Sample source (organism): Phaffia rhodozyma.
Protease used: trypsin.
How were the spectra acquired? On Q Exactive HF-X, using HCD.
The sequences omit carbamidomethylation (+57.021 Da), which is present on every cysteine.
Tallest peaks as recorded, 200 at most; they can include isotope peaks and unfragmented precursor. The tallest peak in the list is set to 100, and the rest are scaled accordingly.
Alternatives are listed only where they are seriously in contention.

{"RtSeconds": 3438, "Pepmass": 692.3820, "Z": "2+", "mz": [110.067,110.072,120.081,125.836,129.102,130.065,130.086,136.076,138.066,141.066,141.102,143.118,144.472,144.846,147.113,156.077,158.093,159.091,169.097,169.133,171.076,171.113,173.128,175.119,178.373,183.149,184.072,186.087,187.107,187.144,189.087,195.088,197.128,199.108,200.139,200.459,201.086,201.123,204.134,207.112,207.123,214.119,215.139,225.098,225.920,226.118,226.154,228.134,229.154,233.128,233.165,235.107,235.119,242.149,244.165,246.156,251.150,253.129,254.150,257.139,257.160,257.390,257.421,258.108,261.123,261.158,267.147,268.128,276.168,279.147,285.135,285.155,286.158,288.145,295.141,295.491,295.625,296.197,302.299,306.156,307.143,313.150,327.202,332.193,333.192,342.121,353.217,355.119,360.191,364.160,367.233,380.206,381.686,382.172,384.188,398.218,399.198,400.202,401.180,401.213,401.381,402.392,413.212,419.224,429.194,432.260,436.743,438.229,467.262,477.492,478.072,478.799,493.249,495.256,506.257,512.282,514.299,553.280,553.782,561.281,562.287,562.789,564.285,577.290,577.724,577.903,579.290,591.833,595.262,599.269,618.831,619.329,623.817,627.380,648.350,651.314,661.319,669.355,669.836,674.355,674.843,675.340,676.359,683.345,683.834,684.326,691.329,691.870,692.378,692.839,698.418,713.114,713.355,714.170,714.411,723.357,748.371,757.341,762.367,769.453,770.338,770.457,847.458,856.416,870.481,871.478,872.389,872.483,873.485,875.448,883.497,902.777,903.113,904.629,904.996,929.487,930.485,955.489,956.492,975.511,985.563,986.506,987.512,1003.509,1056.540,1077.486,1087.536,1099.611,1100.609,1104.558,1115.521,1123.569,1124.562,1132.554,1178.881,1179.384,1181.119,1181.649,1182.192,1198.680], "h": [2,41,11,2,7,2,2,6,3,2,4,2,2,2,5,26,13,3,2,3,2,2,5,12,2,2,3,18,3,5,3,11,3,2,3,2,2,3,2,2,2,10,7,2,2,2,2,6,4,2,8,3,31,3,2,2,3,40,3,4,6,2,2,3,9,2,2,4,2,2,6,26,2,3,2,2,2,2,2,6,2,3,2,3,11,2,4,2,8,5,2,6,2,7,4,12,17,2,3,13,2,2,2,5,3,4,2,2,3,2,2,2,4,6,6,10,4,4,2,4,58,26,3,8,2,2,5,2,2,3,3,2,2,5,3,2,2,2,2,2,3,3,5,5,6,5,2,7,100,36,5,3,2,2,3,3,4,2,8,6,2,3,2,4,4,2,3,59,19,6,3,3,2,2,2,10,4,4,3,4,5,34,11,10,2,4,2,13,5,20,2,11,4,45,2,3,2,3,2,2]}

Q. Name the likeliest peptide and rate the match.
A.
1) NAVNIPVVASSGAGK, 99%

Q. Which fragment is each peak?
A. 692.38 precursor^2+ | 872.48 y10 | 285.16 b3 | 873.49 y10 13C | 186.09 b2 | 399.20 b4 | 401.21 y5-18 | 1099.61 y12 | 158.09 a2 | 512.28 b5 | 577.29 y7 | 129.10 y1-18 | 382.17 b4-17 | 495.26 b5-17 | 257.16 a3 | 506.26 y6 | 676.36 y8 | 147.11 y1 | 419.22 y5 | 1100.61 y12 13C | 985.56 y11 | 268.13 b3-17 | 1181.65 y13-17 | 187.11 y2-17 | 332.19 y4 | 436.74 y10^2+ | 204.13 y2 | 1198.68 y13 | 267.15 b3-18 | 327.20 int. VNI | 367.23 int. PVVA | 296.20 int. PVV | 130.09 y1-17 | 286.16 b3 13C | 400.20 b4 13C

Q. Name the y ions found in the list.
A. y1, y2, y4, y5, y6, y7, y8, y10, y11, y12 and y13.

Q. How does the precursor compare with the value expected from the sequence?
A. Taking 692.3832 as the calculated m/z, the error equals -1.7 ppm.

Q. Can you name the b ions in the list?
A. b2, b3, b4 and b5.